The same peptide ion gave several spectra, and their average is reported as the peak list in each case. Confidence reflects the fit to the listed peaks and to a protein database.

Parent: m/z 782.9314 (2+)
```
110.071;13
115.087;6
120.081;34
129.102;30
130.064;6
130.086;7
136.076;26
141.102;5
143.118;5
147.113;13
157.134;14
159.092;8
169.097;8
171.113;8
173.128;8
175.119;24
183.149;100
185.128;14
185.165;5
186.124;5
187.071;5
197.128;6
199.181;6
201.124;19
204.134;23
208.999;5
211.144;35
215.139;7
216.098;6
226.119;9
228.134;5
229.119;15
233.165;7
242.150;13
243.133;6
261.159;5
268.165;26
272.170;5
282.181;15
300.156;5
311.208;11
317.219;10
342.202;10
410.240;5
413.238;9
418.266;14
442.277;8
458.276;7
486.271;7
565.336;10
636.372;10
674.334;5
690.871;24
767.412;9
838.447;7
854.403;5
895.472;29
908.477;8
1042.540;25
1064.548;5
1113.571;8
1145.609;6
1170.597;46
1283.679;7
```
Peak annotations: 147.113 = y1 +K, 204.134 = y2 +G, 317.219 = y3 +I, 418.266 = y4 +T, 565.336 = y5 +F, 636.372 = y6 +A, 767.412 = y7 +M, 838.447 = y8 +A, 895.472 = y9 +G, 1042.540 = y10 +F, 1113.571 = y11 +A, 1170.597 = y12 +G, 1283.679 = y13 +I, 690.871 = y14^2 +P, 185.128 = b2 +LA, 282.181 = b3 +P, 129.102 = y1-18, 130.086 = y1-17, 186.124 = y2-18, 157.134 = a2, 242.150 = internal IGA, 268.165 = internal PIG, 486.271 = internal PIGAF, 120.081 = imm(F)
Best candidate: LAPIGAFGAMAFTIGK 99%
Mods: none

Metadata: The specimen is from Escherichia coli. For these spectra the fragmentation method was HCD.